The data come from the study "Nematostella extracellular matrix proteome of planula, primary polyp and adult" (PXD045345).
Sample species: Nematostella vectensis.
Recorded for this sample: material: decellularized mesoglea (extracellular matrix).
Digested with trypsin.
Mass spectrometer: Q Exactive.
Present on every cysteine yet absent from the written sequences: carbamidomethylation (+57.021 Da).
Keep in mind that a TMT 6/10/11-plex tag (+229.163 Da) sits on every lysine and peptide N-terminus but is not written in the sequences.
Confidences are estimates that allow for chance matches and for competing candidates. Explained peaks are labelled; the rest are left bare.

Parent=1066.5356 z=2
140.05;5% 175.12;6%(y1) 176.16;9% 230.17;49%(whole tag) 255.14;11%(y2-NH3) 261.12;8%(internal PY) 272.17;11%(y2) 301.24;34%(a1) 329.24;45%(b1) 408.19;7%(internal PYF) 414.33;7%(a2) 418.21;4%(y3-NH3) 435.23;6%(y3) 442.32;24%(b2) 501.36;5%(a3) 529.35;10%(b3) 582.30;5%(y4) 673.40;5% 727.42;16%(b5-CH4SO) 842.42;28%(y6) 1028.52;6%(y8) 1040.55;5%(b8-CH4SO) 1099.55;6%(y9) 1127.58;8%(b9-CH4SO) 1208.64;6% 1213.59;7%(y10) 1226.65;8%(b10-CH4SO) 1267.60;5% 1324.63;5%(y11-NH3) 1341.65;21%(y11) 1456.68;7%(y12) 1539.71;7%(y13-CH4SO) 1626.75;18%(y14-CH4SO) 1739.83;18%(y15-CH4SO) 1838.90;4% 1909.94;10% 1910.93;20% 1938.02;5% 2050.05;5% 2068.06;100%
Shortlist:
* VISM(ox)DQNASVPYFYPR (99%)
Chemical formula: C94[13C]4H147N22[15N]O28S
Mass error: -2.1 ppm
Share of listed intensity explained: 69%
Measured neutral mass: 2131.057 Da